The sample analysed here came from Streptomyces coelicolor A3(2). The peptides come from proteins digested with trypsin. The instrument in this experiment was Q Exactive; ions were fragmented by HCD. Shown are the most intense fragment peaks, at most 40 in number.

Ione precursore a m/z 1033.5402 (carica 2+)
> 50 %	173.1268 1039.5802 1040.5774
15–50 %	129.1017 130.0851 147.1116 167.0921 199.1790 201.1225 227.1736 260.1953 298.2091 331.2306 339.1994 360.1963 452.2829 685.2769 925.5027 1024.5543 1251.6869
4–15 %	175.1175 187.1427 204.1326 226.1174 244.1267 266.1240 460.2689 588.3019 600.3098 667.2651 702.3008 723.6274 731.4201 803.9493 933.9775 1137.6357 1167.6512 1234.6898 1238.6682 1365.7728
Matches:
  SLGSDNQINIVH[Carbamidomethyl]ATVEALK, probability 90%
PTMs: carbamidomethylation on H12
Molecular formula: C88H148N26O31
Explained intensity: 47%
Protein match: Small ribosomal subunit protein uS5 (rpsE, P46790)
Species: Streptomyces coelicolor
Order taken from the database: S1-L2, G3-D5, N6-Q7, I10-V11, A13-V15
Fragment ions:
129.1017	y1-H2O
130.0851	y1-NH3
147.1116	y1
173.1268	a2
201.1225	b2
260.1953	y2
266.1240	int. H[Carbamidomethyl]A
331.2306	y3
460.2689	y4
685.2769	b7-NH3
702.3008	b7
731.4201	y7
803.9493	y14++
925.5027	y8
1024.5543	p-H2O++
1137.6357	y10
1234.6898	y11-NH3
1251.6869	y11